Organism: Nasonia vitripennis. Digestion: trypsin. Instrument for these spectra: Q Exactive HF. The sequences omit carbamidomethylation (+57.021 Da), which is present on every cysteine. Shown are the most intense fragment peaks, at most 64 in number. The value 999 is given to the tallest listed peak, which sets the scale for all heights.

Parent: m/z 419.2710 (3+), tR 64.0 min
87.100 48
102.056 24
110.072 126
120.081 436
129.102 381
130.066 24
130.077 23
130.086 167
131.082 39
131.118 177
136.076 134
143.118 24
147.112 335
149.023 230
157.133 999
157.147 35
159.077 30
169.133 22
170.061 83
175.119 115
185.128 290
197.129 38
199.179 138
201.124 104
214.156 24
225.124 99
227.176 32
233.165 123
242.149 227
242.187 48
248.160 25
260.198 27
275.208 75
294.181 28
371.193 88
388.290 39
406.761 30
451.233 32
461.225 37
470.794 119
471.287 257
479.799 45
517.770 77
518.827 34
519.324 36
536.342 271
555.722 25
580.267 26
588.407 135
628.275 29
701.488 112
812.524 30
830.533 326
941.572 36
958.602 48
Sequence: AILQELSILKK 99%
Calculated monoisotopic mass: 1254.7911 Da; Mass error: +0.0 ppm; Explained intensity: 66%; Backbone bonds with an ion: 8 of 10; Source protein: peptidylprolyl isomerase (100679156, A0A7M7H695); Position in protein: 310-320; Species: Nasonia vitripennis; Neutral mass: 1254.791 Da; Order taken from the database: A1-I2, S7-I8
Peaks accounted for: Imm-E at 102.056, y1-H2O at 129.102, y1-NH3 at 130.086, y1 at 147.112, a2 at 157.133, b2 at 185.128, IL-CO internal at 199.179, LS internal at 201.124, LQ-CO internal at 214.156, IL internal at 227.176, LQ internal at 242.149, LK internal at 242.187, y2 at 275.208, LQE internal at 371.193, y3 at 388.290, y7-H2O++ at 406.761, y8-H2O++ at 470.794, y8-NH3++ at 471.287, y8++ at 479.799, y9++ at 536.342, y5 at 588.407, y6 at 701.488, y7-H2O at 812.524, y7 at 830.533, y8-NH3 at 941.572